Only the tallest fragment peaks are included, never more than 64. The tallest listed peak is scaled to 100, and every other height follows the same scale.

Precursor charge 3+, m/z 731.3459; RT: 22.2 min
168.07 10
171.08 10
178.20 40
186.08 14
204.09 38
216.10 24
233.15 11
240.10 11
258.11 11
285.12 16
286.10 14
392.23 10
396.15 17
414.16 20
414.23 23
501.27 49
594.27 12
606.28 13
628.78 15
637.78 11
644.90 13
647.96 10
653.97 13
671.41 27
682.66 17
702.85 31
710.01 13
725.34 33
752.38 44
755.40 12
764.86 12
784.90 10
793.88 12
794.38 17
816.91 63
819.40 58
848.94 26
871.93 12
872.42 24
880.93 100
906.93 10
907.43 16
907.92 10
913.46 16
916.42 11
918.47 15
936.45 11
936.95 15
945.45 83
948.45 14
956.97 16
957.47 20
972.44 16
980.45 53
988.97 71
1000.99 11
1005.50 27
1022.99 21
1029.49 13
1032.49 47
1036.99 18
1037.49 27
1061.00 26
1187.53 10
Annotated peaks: b3+ (216.10), y2+ (233.15), internal EQ-H2O (240.10), internal EQ (258.11), b4-H2O+ (285.12), b5-H2O+ (414.16), b12++ (594.27), y5+ (606.28), b13-H2O++ (628.78), b13++ (637.78), y13++ (702.85), prec-CH4SO+++ (710.01), prec-H2O+++ (725.34), y14++ (752.38), y7-CH4SO+ (755.40), y15-CH4SO++ (784.90), b16++ (793.88), b16++ isotope (794.38), y15++ (816.91), y7+ (819.40), y16-CH4SO++ (848.94), y16-H2O++ (871.93), y16-NH3++ (872.42), y16++ (880.93), b18++ (906.93), b18++ isotope (907.43), y17-CH4SO++ (913.46), y8+ (918.47), y17-H2O++ (936.45), y17-H2O++ isotope (936.95), y17++ (945.45), y18-CH4SO++ (956.97), y18-CH4SO++ isotope (957.47), b19++ (980.45), y18++ (988.97), y9+ (1005.50), y19++ (1032.49), b20++ (1036.99), b20++ isotope (1037.49), y20++ (1061.00), b12+ (1187.53)
What it could be:
#1 AGSSEQEVRGGESVGRPEM[Oxidation]LT, 99%
Modified residues: oxidation on M19 | Share of listed intensity explained: 72% | Bonds covered: 15 of 20 | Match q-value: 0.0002 | Source protein: D-cysteine desulfhydrase (LOC112292456, A0A2K1JDW4) | Protein positions: 74-94 | Taxon: Physcomitrium patens | Measured neutral mass: 2191.016 Da

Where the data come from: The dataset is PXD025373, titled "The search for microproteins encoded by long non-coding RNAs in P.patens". Taxon: Physcomitrium patens. The experiment did not involve protease digestion of the sample. The fragmentation method was HCD, and the measurements were made on Q Exactive HF.